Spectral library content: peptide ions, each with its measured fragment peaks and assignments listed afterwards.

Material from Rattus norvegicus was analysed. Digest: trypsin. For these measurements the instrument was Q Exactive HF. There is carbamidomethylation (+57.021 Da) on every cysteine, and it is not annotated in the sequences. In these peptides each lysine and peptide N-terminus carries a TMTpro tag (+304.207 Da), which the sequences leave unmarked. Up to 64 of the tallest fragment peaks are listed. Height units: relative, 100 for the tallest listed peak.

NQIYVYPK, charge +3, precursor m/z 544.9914
110.071:26.3
119.049:4.9
120.081:6.9
136.076:91.7 = imm. Y
175.119:4.9
183.149:1.4
211.144:1.6
226.082:2.3
230.170:6.3
232.177:2.3
233.180:3.5
235.144:5.2 = internal YV-CO
263.139:1.9 = internal YV
272.172:3.0
274.188:1.6
305.214:12.2 = whole tag
323.225:15.4
348.256:1.6
376.251:2.1
378.267:1.6
388.288:7.3
404.284:1.6
418.298:3.7
419.257:12.9 = b1
436.284:10.8
440.283:4.5
450.317:2.5
451.320:40.0 = y1
452.283:1.8
461.304:2.0
498.340:1.7
501.293:1.5
505.330:1.6
519.321:10.5 = a2
539.315:1.5 = prec-NH3^3
547.316:84.2 = b2
547.367:3.9
548.373:100.0 = y2
562.352:1.5
564.404:3.0
615.378:2.5
632.405:13.1 = a3
647.369:3.6
659.398:3.0
660.400:74.8 = b3
708.477:4.3
711.436:13.7 = y3
719.421:3.2
734.365:2.0
760.453:2.0
795.469:7.7 = a4
805.528:3.5
806.437:2.0 = b4-NH3
810.504:2.6 = y4
822.462:2.0
823.463:49.9 = b4
833.583:1.5
894.539:3.2 = a5
922.532:14.3 = b5
972.487:2.3
1088.600:5.7
1088.691:2.3
1242.694:1.4
1628.991:1.9
Estimated probability: 99%

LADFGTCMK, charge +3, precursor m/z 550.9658
110.071:2.1
113.071:3.3
116.016:3.0
119.081:5.2
120.081:60.2 = imm. F
141.066:2.7 = internal GT-H2O
153.066:2.5
158.092:3.9
159.076:2.4 = internal GT
199.053:2.8
205.097:1.3 = internal FG
210.087:2.4
216.080:8.7
227.048:1.3
230.170:4.7
232.177:1.5
233.180:3.6
235.108:1.9
247.057:1.3
262.086:2.8 = internal TC
264.083:4.3
273.102:3.7
288.134:3.8
301.096:2.6
305.160:1.4
305.214:9.1 = whole tag
362.694:2.8
376.220:1.2
388.288:4.4
390.303:5.2 = a1
404.730:1.2
418.298:19.0 = b1
445.756:1.8
450.317:3.5
451.320:74.3 = y1
461.305:1.3
489.335:13.9 = b2
532.377:1.4
581.357:2.0
582.360:51.7 = y2
603.359:4.4
604.362:100.0 = b3
723.436:7.3 = a4
725.367:1.8 = y3-NH3
742.391:23.9 = y3
751.431:24.2 = b4
790.441:1.8 = b5-H2O
808.452:32.8 = b5
843.438:2.2 = y4
845.482:1.5
863.493:3.8
865.470:3.4
873.477:1.7
881.505:3.5 = a6
882.448:5.2 = y5-H2O
891.489:15.6 = b6-H2O
900.459:1.6 = y5
908.515:8.2
909.499:7.7 = b6
960.511:3.0
978.521:3.0
1023.525:3.6
1041.534:1.4
1471.732:1.2
Estimated probability: 99%

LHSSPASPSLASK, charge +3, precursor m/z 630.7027
110.071:61.2 = imm. H
157.097:7.2 = internal SP-CO
166.061:29.1
167.081:7.1 = internal SP-H2O
175.119:12.3
178.134:10.4
185.092:11.4 = internal SP
223.155:19.6
225.098:8.4 = internal HS
230.170:14.8
233.180:9.9
234.124:26.8
251.150:79.0
298.176:6.3 = internal PSL
305.214:16.7 = whole tag
323.225:82.7
338.182:13.7
364.252:5.9
388.288:8.2
451.320:37.8 = y1
453.782:6.7 = y6^2
479.279:17.7
519.269:6.1
538.352:90.5 = y2
609.389:100.0 = y3
624.929:6.0
647.368:20.5
706.403:6.0
711.411:7.2 = b4-H2O
716.390:18.4
722.473:29.0 = y4
729.422:19.9 = b4
734.401:22.2
784.427:11.4
809.504:29.9 = y5
853.448:14.5
869.517:10.6 = a6
871.459:13.1
897.511:17.2 = b6
900.475:7.1
906.557:57.0 = y6
938.536:7.3
966.532:29.5 = b7-H2O
984.545:32.6 = b7
993.590:12.3 = y7
1055.545:6.3
1122.621:7.2
1140.634:8.2 = a9
1150.617:27.2 = b9-H2O
1161.684:15.1 = y9
1168.627:23.4 = b9
1253.717:13.0 = a10
1263.701:11.1 = b10-H2O
1281.715:10.3 = b10
1352.753:5.7 = b11
1479.814:8.4
1483.826:17.0
1552.922:7.0
1577.865:9.2
1639.952:32.6
1728.991:11.2
1730.979:28.5
1777.007:11.7
1890.122:20.0
Estimated probability: 99%

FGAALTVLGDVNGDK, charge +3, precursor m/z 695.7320
110.071:3.5
120.081:6.9 = imm. F
136.076:4.1
173.128:3.2 = internal TV-CO
185.165:2.4 = internal VL-CO
187.108:3.0
197.128:8.2
201.123:3.3 = internal TV
213.160:1.8 = internal VL
230.170:4.8
233.180:3.1
268.166:6.3
286.140:7.2 = internal LGD
305.215:6.4 = whole tag
323.225:2.6
348.257:2.3
385.209:2.3 = internal VLGD
388.289:5.1
418.299:1.9
423.752:1.8
440.283:2.3
451.320:26.1 = y1
452.283:4.6 = b1
509.304:3.7 = b2
552.346:2.0 = a3
566.347:7.5 = y2
580.340:23.2 = b3
623.368:23.8 = y3
624.330:2.9
638.384:1.8
650.376:3.3
651.379:65.8 = b4
667.415:1.8
720.385:8.8 = y4-NH3
725.329:2.1
736.408:1.8
736.468:2.0 = a5
737.411:35.5 = y4
748.379:3.0
764.463:36.2 = b5
819.455:3.0 = y5-NH3
819.506:2.1
821.479:4.6
836.479:6.1 = y5
846.501:2.5
847.500:100.0 = b6-H2O
865.510:50.0 = b6
907.433:2.1
918.573:4.2
936.584:1.9 = a7
946.568:24.9 = b7-H2O
951.506:5.0 = y6
964.580:11.0 = b7
975.501:2.1
991.502:6.2 = y7-NH3
1008.528:18.0 = y7
1077.664:2.6 = b8
1104.586:2.9 = y8-NH3
1121.612:5.1 = y8
1232.682:1.8
1249.713:4.7 = b10
1389.800:6.9
1403.744:3.2
1582.947:2.3
Estimated probability: 99%